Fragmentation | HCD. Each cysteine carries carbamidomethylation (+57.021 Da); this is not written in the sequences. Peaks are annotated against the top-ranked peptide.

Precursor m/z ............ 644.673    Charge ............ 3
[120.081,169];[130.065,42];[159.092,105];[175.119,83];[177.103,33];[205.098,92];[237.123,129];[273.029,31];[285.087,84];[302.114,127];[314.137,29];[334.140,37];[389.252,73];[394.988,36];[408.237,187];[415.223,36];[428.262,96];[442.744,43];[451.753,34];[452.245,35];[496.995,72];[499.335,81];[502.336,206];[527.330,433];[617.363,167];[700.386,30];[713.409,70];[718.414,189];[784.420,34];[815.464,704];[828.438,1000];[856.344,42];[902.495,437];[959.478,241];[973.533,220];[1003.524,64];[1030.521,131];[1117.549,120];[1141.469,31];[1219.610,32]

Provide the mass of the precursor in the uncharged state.
First m/z − 1.00728, then × 3: 1930.997 Da.

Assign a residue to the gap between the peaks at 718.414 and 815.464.
The step is 97.050; proline (P) has residue mass 97.053 and matches it.

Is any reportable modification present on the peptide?
No, none to report.

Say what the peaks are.
175.12 → y1 +R
389.25 → y3 +TL
502.34 → y4 +I
617.36 → y5 +D
718.41 → y6 +T
815.46 → y7 +P
408.24 → y7++
902.50 → y8 +S
451.75 → y8++
973.53 → y9 +A
1219.61 → y11 +DM
428.26 → b4
527.33 → b5 +V
713.41 → b6 +W
828.44 → b7 +D
959.48 → b8 +M
1030.52 → b9 +A
1117.55 → b10 +S
442.74 → y8-H2O++
499.34 → a5
302.11 → int(WD)
314.14 → int(PTD)
159.09 → immonium W

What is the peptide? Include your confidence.
RSIAVWDMASPTDITLR (very strong)

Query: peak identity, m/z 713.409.
The peak at m/z 713.409 is the ion b6, which here means the first 6 residues (RSIAVW), charge 1+.